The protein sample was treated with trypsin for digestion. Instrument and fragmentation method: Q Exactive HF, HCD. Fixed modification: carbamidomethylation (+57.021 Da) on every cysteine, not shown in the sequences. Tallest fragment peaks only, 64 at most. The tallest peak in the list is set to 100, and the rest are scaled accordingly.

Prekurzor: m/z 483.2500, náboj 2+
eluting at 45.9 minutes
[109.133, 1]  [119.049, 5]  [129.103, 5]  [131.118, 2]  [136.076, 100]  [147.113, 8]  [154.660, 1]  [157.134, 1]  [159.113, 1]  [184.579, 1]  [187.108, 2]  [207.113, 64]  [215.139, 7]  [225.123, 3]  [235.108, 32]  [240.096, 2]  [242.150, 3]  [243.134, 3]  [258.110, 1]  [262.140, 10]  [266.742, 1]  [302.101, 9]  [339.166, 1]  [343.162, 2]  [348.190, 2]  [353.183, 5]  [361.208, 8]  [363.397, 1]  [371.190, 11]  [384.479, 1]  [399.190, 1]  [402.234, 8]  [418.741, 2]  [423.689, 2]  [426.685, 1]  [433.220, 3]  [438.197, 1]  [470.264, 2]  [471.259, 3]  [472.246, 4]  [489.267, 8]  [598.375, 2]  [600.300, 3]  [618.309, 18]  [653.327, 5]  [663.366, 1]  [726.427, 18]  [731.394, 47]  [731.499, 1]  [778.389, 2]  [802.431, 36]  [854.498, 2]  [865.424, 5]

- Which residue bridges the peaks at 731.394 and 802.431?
  The spacing of 71.037 matches alanine (A), whose residue mass is 71.037.

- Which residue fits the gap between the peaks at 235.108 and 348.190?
  The step is 113.082; leucine or isoleucine (L/I) has residue mass 113.084 and matches it.

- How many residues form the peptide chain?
  Its length is 8 residues.

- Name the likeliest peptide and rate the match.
  YALEQVDK (99%)

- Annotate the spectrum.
  129.10 [y1-H2O+], 136.08 [immonium Y], 147.11 [y1+], 207.11 [a2+], 215.14 [int(LE-CO)], 225.12 [int(LE-H2O)], 235.11 [b2+], 240.10 [int(EQ-H2O)], 243.13 [int(LE)], 258.11 [int(EQ)], 262.14 [y2+], 343.16 [int(QVD)], 348.19 [b3+], 353.18 [int(LEQ-H2O)], 361.21 [y3+], 371.19 [int(LEQ)], 470.26 [int(LEQV)], 471.26 [y4-H2O+], 472.25 [y4-NH3+], 489.27 [y4+], 600.30 [y5-H2O+], 618.31 [y5+], 731.39 [y6+], 802.43 [y7+]